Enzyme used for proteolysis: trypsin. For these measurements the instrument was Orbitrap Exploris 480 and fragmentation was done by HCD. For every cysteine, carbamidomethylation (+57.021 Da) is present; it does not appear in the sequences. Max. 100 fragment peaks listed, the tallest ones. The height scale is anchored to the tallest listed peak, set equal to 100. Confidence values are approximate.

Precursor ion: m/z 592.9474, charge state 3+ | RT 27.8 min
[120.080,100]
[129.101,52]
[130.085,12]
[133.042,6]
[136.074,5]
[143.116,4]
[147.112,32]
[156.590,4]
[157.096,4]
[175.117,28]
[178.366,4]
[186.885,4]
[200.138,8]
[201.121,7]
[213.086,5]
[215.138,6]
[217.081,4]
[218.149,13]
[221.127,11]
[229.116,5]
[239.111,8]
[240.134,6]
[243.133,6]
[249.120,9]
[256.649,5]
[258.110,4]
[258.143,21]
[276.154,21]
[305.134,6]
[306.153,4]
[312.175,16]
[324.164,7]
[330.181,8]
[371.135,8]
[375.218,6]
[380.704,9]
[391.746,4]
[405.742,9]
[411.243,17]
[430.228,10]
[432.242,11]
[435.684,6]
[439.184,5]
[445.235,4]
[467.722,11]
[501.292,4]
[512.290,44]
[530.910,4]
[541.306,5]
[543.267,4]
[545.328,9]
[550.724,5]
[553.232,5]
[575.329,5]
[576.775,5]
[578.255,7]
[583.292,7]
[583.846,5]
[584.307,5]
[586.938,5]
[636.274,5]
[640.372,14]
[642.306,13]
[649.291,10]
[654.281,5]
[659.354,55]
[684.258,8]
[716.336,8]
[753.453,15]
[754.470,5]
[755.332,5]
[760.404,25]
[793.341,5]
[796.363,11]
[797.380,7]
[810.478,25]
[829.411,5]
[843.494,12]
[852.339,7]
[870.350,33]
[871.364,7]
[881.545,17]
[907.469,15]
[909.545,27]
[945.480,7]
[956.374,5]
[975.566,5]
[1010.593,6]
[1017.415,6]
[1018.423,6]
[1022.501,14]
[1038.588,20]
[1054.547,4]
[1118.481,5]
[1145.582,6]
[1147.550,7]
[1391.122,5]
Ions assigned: 175.117 y1; 312.175 y2; 156.590 y2 2+; 411.243 y3; 512.290 y4; 256.649 y4 2+; 659.354 y5; 330.181 y5 2+; 760.404 y6; 380.704 y6 2+; 907.469 y7; 1022.501 y8; 530.910 y13 3+; 324.164 b3; 439.184 b4; 553.232 b5; 654.281 b6; 755.332 b7; 870.350 b8; 435.684 b8 2+; 1017.415 b9; 1118.481 b10; 445.235 y7-H2O 2+; 306.153 b3-H2O; 636.274 b6-H2O; 852.339 b8-H2O; 550.724 b10-H2O 2+; 793.341 b14-NH3 2+; 586.938 precursor-H2O 3+; 201.121 TV internal; 217.081 TD internal; 221.127 FT-CO internal; 249.120 FT internal; 120.080 imm(F); 1018.423 b9 13C
Likeliest peptide: VSHDNTTDFTFTVHR
Assignment confidence: 0.99
Modifications: none | Chemical formula: C77H113N23O26 | Matched intensity: 45% | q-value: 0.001 | Cleavage: one end was not made by the enzyme | Residues whose order the peaks leave open: V1-S2